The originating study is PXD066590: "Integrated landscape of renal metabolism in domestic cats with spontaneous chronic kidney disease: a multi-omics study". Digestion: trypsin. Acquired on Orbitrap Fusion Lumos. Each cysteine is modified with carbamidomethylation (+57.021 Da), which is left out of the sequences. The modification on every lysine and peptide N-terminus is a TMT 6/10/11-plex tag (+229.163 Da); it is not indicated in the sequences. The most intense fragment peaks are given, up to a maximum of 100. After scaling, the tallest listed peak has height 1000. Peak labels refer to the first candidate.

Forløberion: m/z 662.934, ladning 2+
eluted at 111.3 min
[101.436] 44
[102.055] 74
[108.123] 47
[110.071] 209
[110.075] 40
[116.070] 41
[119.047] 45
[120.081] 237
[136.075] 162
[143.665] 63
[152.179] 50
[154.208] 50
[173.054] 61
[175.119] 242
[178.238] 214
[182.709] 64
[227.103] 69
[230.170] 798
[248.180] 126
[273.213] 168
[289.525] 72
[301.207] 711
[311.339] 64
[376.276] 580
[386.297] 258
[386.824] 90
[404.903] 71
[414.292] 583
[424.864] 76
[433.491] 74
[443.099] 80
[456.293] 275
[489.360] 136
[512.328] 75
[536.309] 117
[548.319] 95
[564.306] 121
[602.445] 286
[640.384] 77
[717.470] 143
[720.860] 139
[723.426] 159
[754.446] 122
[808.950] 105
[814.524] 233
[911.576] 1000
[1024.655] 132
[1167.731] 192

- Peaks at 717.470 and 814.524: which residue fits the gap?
  The spacing comes out at 97.054. That corresponds to proline (P), residue mass 97.053.

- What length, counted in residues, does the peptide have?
  Residues: 8.

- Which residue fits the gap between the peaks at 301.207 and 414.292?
  It works out to 113.085, which fits leucine or isoleucine (L/I) (residue mass 113.084).

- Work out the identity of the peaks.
  - 230.17: intact tag
- 273.21: a1
- 301.21: b1
- 376.28: y1
- 386.30: a2
- 414.29: b2
- 456.29: y6^2
- 489.36: y2
- 536.31: internal PPDLL
- 602.45: y3
- 717.47: y4
- 723.43: b5
- 814.52: y5
- 911.58: y6
- 1024.66: y7

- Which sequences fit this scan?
  ALPPDLLK
Match probability: 99%
Could also be: n/a

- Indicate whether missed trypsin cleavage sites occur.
  There are none.

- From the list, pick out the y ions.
  y1, y2, y3, y4, y5, y6 and y7.